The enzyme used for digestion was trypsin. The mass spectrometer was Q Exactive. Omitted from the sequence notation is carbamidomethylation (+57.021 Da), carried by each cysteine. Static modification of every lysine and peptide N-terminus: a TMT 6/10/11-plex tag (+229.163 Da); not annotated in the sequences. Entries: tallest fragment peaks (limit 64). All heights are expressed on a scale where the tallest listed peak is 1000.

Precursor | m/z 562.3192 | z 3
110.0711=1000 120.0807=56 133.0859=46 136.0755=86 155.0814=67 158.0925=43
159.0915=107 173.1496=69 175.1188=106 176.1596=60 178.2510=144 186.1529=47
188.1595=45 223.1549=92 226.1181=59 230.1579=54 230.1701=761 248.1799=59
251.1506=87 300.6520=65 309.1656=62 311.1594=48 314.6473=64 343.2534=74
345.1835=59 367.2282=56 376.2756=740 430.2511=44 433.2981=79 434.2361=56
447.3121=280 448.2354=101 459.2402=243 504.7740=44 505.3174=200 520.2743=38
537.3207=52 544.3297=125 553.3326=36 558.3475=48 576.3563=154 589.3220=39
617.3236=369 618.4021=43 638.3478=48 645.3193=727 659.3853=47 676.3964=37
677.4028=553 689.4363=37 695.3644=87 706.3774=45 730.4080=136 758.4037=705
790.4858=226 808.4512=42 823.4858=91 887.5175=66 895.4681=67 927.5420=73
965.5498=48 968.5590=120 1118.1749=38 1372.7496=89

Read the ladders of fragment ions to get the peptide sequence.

The precursor sits at m/z 562.3192 with charge 3+, so the neutral mass is 1683.936 Da.

y ladder, starting at 19.018 for water plus a proton, read from the C-terminus:
y1 376.2756: +357.2578 = K(+229.16)
y2 447.3121: +71.0365 = A
y3 576.3563: +129.0442 = E
y4 677.4028: +101.0465 = T
y5 790.4858: +113.0830 = L/I
y6 927.5420: +137.0562 = H
What is left from the last y ion to MH+: 757.40 = unidentified residues

b series read N-terminus first; origin at a proton (1.007):
b2 459.2402: +458.2329 = a gap that fits D + N, after taking off the terminal +229.16 (order open)
b3 645.3193: +186.0791 = W
b4 758.4037: +113.0844 = L/I
b5 895.4681: +137.0644 = H

So far the sequence reads <458.2329>WLHLTEAK, with masses in place of the unread parts. Each L may be isoleucine.

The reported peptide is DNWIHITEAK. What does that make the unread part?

- (+229.16)-DN: calculated 458.233, observed 458.2329
Its calculated mass is 1683.935 Da, and the precursor gives 1683.936.

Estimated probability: 99%
What each peak is: 110.0711 [immonium H], 159.0915 [immonium W], 223.1549 [int. IH-CO], 230.1701 [intact tag], 251.1506 [int. IH], 376.2756 [y1], 447.3121 [y2], 448.2354 [b5++], 459.2402 [b2], 504.7740 [b6++], 558.3475 [y3-H2O], 576.3563 [y3], 617.3236 [a3], 645.3193 [b3], 659.3853 [y4-H2O], 677.4028 [y4], 730.4080 [a4], 758.4037 [b4], 790.4858 [y5], 895.4681 [b5], 927.5420 [y6]